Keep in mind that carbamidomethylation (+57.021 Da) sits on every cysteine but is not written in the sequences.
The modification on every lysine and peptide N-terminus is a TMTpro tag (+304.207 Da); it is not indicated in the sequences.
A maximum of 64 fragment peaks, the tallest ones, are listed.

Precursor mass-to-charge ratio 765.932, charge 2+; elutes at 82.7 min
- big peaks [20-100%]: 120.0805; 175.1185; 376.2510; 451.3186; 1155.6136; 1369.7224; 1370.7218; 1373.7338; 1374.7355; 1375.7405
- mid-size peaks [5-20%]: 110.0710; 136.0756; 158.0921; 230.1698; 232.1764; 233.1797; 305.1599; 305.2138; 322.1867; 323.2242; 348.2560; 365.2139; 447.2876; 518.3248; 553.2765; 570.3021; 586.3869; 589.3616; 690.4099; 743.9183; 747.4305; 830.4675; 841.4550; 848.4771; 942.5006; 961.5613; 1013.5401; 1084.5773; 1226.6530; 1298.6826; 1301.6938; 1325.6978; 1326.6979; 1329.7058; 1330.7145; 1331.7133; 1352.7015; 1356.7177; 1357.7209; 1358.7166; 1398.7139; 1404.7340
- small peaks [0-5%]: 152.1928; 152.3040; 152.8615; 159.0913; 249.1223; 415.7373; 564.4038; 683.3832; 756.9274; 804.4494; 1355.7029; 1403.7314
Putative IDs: {"AAAATGTIFTFR": "99%"}
Mods: only the fixed ones | Elemental formula: C64[13C]7H112N16[15N]2O19 | Explained intensity: 33% | Bond coverage: 10 of 11 | Source protein: Plasma serine protease inhibitor (SERPINA5, P05154) | Protein's organism: Homo sapiens | Residues whose order the peaks leave open: F9-T10
Peak labels: 120.0805 Imm-F, 158.0921 y1-NH3, 175.1185 y1, 305.1599 y2-NH3, 305.2138 cleaved tag, 322.1867 y2, 348.2560 a1, 376.2510 b1, 447.2876 b2, 518.3248 b3, 553.2765 y4-NH3, 570.3021 y4, 589.3616 b4, 683.3832 y5, 690.4099 b5, 747.4305 b6, 756.9274 parent-H2O²⁺, 830.4675 b7-H2O, 841.4550 y7, 848.4771 b7, 942.5006 y8, 961.5613 b8, 1013.5401 y9, 1084.5773 y10, 1155.6136 y11

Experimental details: Biological source: Homo sapiens. Protein cleavage by trypsin. Instrument and fragmentation method: Orbitrap Exploris 480, HCD.